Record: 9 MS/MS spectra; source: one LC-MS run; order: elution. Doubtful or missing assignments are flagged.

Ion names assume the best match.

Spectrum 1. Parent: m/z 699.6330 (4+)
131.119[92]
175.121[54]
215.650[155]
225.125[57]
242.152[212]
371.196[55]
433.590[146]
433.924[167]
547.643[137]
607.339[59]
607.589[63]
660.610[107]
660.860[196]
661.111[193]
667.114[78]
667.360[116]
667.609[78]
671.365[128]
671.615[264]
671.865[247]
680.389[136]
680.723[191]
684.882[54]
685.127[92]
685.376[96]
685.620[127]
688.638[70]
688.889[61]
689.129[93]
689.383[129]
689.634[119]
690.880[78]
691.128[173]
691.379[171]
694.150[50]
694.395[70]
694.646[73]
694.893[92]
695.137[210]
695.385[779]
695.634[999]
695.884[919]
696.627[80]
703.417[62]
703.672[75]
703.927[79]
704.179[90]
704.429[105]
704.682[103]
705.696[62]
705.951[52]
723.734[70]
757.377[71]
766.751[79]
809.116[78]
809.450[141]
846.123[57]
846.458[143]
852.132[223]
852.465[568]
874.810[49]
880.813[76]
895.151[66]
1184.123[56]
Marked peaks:
y1: 175.121
y3 2+: 215.650
y10 3+: 433.590
y13 3+: 547.643
y16 3+: 680.389
y19 3+: 809.116
y20 3+: 852.132
y21 4+: 671.365
b2: 242.152
b3: 371.196
b6: 757.377
b2-NH3: 225.125
p-H2O 4+: 695.137
p-NH3 4+: 695.385
y10 3+ M+1: 433.924
y21 4+ M+1: 671.615
y21 4+ M+2: 671.865
y16 3+ M+1: 680.723
p-NH3 4+ M+1: 695.634
p-NH3 4+ M+2: 695.884
y19 3+ M+1: 809.450
y20 3+ M+1: 852.465
Candidate: LQEKEELRELNDRLAHYIDRVR (very likely, 90%)
Calculated monoisotopic mass: 2794.4838 Da; Taxon: Homo sapiens

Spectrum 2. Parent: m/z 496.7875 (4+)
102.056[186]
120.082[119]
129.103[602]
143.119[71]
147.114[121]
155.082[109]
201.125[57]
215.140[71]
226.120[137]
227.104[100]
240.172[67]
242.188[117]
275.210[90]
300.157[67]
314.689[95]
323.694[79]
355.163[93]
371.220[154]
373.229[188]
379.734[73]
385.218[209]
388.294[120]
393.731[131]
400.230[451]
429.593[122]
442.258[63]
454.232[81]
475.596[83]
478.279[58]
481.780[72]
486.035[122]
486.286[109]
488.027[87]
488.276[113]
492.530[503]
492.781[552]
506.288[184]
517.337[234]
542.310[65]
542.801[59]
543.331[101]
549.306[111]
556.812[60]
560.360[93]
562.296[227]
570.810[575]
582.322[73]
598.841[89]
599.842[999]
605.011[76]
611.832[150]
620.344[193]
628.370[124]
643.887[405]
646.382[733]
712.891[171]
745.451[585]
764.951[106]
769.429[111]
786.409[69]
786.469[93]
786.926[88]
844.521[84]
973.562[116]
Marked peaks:
y1: 147.114
y2: 275.210
y3: 388.294
y4: 517.337
y5: 646.382
y5 2+: 323.694
y6: 745.451
y6 2+: 373.229
y7: 844.521
y8: 973.562
y10 2+: 599.842
y10 3+: 400.230
y12 2+: 712.891
y12 3+: 475.596
y15 3+: 605.011
b4: 560.360
b6 2+: 393.731
b7 2+: 442.258
b8 2+: 506.288
b9 2+: 570.810
b10 2+: 620.344
y1-H2O: 129.103
y5-H2O: 628.370
y5-H2O 2+: 314.689
y8-H2O 2+: 478.279
y9-H2O 2+: 542.310
y9-NH3 2+: 542.801
b4-NH3: 543.331
b6-NH3: 769.429
b6-NH3 2+: 385.218
b9-NH3 2+: 562.296
b10-NH3 2+: 611.832
p-NH3 4+: 492.530
internal-PQ: 226.120
internal-PE: 227.104
internal-LK: 242.188
internal-EPQ: 355.163
internal-PQEV: 454.232
imm E: 102.056
imm F: 120.082
p-NH3 4+ M+1: 492.781
Candidate: [Carbamyl]-KLKFPEPQEVVEELKK (near certain, 99%)
Calculated monoisotopic mass: 1983.1041 Da; Taxon: Homo sapiens

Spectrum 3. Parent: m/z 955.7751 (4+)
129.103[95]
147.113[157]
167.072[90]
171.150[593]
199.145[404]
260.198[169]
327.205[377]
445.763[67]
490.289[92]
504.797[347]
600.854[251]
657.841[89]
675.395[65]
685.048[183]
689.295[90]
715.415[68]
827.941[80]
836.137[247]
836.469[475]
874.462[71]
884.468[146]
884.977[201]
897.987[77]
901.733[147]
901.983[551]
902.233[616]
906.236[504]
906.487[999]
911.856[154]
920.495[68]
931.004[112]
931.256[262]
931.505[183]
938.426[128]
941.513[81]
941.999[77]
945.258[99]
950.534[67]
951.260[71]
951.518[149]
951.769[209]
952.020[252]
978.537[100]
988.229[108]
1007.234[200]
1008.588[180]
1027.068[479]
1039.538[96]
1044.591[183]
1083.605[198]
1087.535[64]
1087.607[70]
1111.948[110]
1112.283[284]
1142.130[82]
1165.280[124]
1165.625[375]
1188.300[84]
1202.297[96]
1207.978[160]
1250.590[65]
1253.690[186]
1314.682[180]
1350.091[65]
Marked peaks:
y1: 147.113
y2: 260.198
y4: 490.289
y9: 1087.607
y10 2+: 600.854
y17 2+: 978.537
y18 2+: 1027.068
y18 3+: 685.048
y19 2+: 1083.605
y22 2+: 1253.690
y22 3+: 836.137
y24 3+: 911.856
y28 3+: 1044.591
y30 3+: 1111.948
y32 3+: 1207.978
y32 4+: 906.236
y33 4+: 931.004
b2: 199.145
b3: 327.205
b6: 689.295
b12: 1314.682
b12 2+: 657.841
b16 2+: 884.468
y1-H2O: 129.103
a2: 171.150
p-H2O 4+: 951.260
p-NH3 4+: 951.518
y22 3+ M+1: 836.469
b16 2+ M+1: 884.977
y32 4+ M+1: 906.487
y33 4+ M+1: 931.256
y33 4+ M+2: 931.505
p-NH3 4+ M+1: 951.769
p-NH3 4+ M+2: 952.020
y30 3+ M+1: 1112.283
Candidate: VVQC[Carbamidomethyl]SDLGLDKVPKDLPPDTTLLDLQNNKITEIK (very likely, 90%)
Calculated monoisotopic mass: 3819.0340 Da; Taxon: Homo sapiens

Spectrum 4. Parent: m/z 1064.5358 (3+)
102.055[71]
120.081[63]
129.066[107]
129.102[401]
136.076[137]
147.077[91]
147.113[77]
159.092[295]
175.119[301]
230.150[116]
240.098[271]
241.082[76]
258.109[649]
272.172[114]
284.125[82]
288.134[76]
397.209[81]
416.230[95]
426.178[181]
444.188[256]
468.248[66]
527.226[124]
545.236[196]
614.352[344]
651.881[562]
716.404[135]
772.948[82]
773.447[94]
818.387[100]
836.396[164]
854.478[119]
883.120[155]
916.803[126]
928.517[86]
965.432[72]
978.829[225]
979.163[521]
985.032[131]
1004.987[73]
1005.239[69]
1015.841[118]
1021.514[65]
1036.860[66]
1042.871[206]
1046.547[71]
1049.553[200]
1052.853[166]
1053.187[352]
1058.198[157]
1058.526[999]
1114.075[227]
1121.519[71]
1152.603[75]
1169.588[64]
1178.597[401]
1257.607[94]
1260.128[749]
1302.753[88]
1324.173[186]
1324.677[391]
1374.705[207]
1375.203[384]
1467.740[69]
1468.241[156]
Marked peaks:
y1: 175.119
y10: 1302.753
y10 2+: 651.881
y11 2+: 716.404
y12 2+: 772.948
y13 2+: 854.478
y15 2+: 985.032
y16 2+: 1049.553
y17 2+: 1114.075
y18 2+: 1178.597
y19 2+: 1260.128
y20 2+: 1324.173
y21 2+: 1374.705
y21 3+: 916.803
y22 2+: 1467.740
y22 3+: 978.829
y23 3+: 1021.514
b2: 258.109
b3: 444.188
b4: 545.236
b6: 836.396
b7: 965.432
y18-H2O 2+: 1169.588
b2-H2O: 240.098
b2-NH3: 241.082
b3-H2O: 426.178
b4-H2O: 527.226
b6-H2O: 818.387
a1: 102.055
p-H2O 3+: 1058.526
internal-TK: 230.150
internal-WT: 288.134
internal-WTK: 416.230
imm F: 120.081
imm Y: 136.076
imm W: 159.092
y12 2+ M+1: 773.447
y22 3+ M+1: 979.163
y20 2+ M+1: 1324.677
y21 2+ M+1: 1375.203
y22 2+ M+1: 1468.241
Candidate: EQWTKYEEENFYLEPYLKEVIRER (near certain, 99%)
Calculated monoisotopic mass: 3190.5611 Da; Taxon: Homo sapiens

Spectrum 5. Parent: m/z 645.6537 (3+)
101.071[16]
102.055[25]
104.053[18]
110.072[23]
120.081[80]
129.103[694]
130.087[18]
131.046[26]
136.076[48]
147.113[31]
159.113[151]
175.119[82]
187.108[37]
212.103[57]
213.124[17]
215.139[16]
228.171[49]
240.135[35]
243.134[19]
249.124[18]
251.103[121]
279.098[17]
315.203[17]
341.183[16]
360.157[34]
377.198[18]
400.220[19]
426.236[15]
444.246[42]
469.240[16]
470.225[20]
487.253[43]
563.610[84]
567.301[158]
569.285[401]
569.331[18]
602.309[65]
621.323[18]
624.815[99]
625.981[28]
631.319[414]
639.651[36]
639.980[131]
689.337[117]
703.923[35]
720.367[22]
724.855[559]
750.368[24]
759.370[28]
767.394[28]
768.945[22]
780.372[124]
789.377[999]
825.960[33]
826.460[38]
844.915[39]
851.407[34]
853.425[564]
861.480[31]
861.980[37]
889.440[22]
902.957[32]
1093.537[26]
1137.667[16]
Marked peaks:
y1: 175.119
y3: 377.198
y5: 621.323
y6: 750.368
y9 2+: 567.301
y10 2+: 624.815
y11 2+: 689.337
y12 2+: 724.855
y13 2+: 789.377
y14 2+: 853.425
y14 3+: 569.285
y15 2+: 902.957
y15 3+: 602.309
b1: 131.046
b4: 487.253
y7-NH3: 889.440
y13-H2O 2+: 780.372
y14-NH3 2+: 844.915
b2-H2O: 212.103
b3-NH3: 341.183
b4-H2O: 469.240
b4-NH3: 470.225
p-H2O 3+: 639.651
p-NH3 3+: 639.980
internal-VK: 228.171
imm E: 102.055
imm M: 104.053
Candidate: [Carbamyl]-SVKEAEDNIREMLMAR (near certain, 99%)
Calculated monoisotopic mass: 1933.9350 Da; Taxon: Homo sapiens

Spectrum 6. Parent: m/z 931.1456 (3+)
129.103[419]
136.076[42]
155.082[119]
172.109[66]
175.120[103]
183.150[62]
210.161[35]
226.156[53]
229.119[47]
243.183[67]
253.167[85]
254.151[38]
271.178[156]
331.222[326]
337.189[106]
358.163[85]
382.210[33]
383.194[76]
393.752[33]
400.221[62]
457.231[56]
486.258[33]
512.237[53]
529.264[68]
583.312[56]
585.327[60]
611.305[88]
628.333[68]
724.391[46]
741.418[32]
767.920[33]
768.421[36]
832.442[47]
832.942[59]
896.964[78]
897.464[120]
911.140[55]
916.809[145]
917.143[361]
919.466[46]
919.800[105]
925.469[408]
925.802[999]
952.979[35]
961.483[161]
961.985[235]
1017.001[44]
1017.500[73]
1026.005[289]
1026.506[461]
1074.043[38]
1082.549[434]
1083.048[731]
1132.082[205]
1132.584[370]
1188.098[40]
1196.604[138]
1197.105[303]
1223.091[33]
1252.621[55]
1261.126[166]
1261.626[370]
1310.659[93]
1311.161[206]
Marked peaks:
y1: 175.120
y2: 331.222
y6 2+: 393.752
y12 2+: 767.920
y13 2+: 832.442
y14 2+: 896.964
y15 2+: 961.483
y16 2+: 1026.005
y17 2+: 1082.549
y18 2+: 1132.082
y19 2+: 1196.604
y20 2+: 1261.126
y21 2+: 1310.659
b1: 172.109
b2: 271.178
b3: 400.221
b4: 529.264
b5: 628.333
b6: 741.418
y15-NH3 2+: 952.979
y16-H2O 2+: 1017.001
y16-NH3 2+: 1017.500
y17-NH3 2+: 1074.043
y19-NH3 2+: 1188.098
y20-NH3 2+: 1252.621
b2-H2O: 253.167
b2-NH3: 254.151
b3-H2O: 382.210
b3-NH3: 383.194
b4-NH3: 512.237
b5-NH3: 611.305
b6-NH3: 724.391
a2: 243.183
p-NH3 3+: 925.469
internal-VEE: 358.163
internal-VEEV: 457.231
imm Y: 136.076
y12 2+ M+1: 768.421
y13 2+ M+1: 832.942
y14 2+ M+1: 897.464
p-NH3 3+ M+1: 925.802
y15 2+ M+1: 961.985
y16 2+ M+1: 1026.506
y17 2+ M+1: 1083.048
y18 2+ M+1: 1132.584
y19 2+ M+1: 1197.105
y20 2+ M+1: 1261.626
y21 2+ M+1: 1311.161
Candidate: [Carbamyl]-KVEEVLEEEEEEYVVEKVLDRR (near certain, 99%)
Calculated monoisotopic mass: 2790.3923 Da; Taxon: Homo sapiens

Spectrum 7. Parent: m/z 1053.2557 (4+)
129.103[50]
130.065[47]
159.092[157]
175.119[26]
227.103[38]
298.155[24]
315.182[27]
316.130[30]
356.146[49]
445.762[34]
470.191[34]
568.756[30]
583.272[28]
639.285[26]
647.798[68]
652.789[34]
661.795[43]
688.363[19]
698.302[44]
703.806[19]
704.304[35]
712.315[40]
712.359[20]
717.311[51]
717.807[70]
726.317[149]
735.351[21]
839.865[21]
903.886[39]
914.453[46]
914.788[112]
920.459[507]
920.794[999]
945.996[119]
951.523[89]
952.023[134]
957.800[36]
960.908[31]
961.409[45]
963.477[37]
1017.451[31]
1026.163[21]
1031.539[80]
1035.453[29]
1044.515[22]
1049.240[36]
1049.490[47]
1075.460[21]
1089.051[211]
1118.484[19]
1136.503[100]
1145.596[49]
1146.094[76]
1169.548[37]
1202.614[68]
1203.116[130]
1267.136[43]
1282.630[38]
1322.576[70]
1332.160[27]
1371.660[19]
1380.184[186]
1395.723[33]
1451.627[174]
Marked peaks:
y17 2+: 951.523
y18 2+: 1031.539
y19 2+: 1089.051
y20 2+: 1145.596
y21 2+: 1202.614
y22 2+: 1267.136
y24 2+: 1380.184
y24 3+: 920.459
y25 3+: 963.477
b2: 315.182
b6: 735.351
b9: 1035.453
b10: 1136.503
b10 2+: 568.756
b11: 1322.576
b11 2+: 661.795
b12: 1451.627
b12 2+: 726.317
b15 2+: 903.886
b16 2+: 960.908
b17 2+: 1017.451
y1-H2O: 129.103
y24-NH3 2+: 1371.660
b2-NH3: 298.155
b10-H2O: 1118.484
b11-H2O 2+: 652.789
b12-H2O 2+: 717.311
b12-NH3 2+: 717.807
internal-EP: 227.103
internal-WE: 316.130
internal-EPE: 356.146
internal-PEEN: 470.191
internal-PEENL: 583.272
internal-PEENLD: 698.302
imm W: 159.092
y24 3+ M+1: 920.794
y17 2+ M+1: 952.023
b16 2+ M+1: 961.409
y20 2+ M+1: 1146.094
y21 2+ M+1: 1203.116
Candidate: WKGFTDADNTWEPEENLDC[Carbamidomethyl]PELIEAFLNSQKAGKEK (very likely, 90%)
Calculated monoisotopic mass: 4208.9637 Da; Taxon: Homo sapiens

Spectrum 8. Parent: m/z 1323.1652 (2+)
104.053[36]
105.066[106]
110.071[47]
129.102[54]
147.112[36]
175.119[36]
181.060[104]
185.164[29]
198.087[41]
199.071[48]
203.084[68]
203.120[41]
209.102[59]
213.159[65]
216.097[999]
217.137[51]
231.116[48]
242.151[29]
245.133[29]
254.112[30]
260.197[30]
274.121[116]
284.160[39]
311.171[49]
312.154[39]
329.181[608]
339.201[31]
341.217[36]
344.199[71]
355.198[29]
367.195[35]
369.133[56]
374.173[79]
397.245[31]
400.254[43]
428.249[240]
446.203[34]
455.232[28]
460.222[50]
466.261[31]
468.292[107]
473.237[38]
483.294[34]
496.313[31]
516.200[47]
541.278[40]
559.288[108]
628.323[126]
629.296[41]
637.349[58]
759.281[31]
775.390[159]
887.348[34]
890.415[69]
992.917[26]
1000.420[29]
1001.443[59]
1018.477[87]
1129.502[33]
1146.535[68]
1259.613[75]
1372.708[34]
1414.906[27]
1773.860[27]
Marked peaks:
y1: 147.112
y2: 260.197
y4: 468.292
y5: 628.323
y6: 775.390
y7: 890.415
y8: 1018.477
y9: 1146.535
y10: 1259.613
y11: 1372.708
y15: 1773.860
b2: 216.097
b3: 329.181
b4: 428.249
b5: 559.288
y1-H2O: 129.102
y8-NH3: 1001.443
y9-NH3: 1129.502
b2-H2O: 198.087
b2-NH3: 199.071
b3-H2O: 311.171
b3-NH3: 312.154
b5-H2O: 541.278
a4: 400.254
internal-IV-CO: 185.164
internal-VM-CO: 203.120
internal-HA: 209.102
internal-IV: 213.159
internal-ML-CO: 217.137
internal-VM: 231.116
internal-QI: 242.151
internal-ML: 245.133
internal-QIV: 341.217
internal-IVM: 344.199
internal-C[Carbamidomethyl]HA: 369.133
internal-MLE: 374.173
internal-ILQQ: 483.294
internal-FC[Carbamidomethyl]HA: 516.200
imm M: 104.053
imm H: 110.071
Candidate: SQIVMLEASAENILQQDFC[Carbamidomethyl]HAIK (near certain, 99%)
Calculated monoisotopic mass: 2644.2989 Da; Taxon: Homo sapiens

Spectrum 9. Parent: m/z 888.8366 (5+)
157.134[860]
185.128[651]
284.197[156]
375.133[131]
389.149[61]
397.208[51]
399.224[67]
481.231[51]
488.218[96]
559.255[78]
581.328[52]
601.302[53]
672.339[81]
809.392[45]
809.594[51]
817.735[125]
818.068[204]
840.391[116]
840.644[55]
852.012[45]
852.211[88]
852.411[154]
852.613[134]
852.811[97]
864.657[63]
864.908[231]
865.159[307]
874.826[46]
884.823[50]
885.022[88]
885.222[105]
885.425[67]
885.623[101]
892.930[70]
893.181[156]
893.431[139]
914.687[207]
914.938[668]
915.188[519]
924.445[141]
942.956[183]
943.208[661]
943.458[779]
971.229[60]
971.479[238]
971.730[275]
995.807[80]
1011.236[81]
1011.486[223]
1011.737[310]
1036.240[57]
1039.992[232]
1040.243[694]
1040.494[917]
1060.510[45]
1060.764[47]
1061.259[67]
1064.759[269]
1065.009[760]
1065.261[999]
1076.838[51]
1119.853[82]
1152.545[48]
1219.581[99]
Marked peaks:
y30 3+: 1152.545
y37 5+: 852.012
b2: 185.128
b3: 284.197
b4: 399.224
b5: 559.255
b6: 672.339
a2: 157.134
p-NH3 5+: 885.425
y37 5+ M+1: 852.211
y37 5+ M+2: 852.411
y37 5+ M+3: 852.613
p-NH3 5+ M+1: 885.623
Candidate: AIVDC[Carbamidomethyl]IISIVEENPESKEAGLAHLC[Carbamidomethyl]EFIEDC[Carbamidomethyl]EHTVLATK (toss-up, 60%)

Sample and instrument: Sample organism: Homo sapiens. Sample details: clinical group: histologically normal; time: fetal; material: ovary; extract: basic reversed-phase peptide fractionation; method: basic reversed-phase fractionation, LTQ Orbitrap Velos; fraction: 18. The proteins were cleaved with trypsin. Dissociation method: HCD.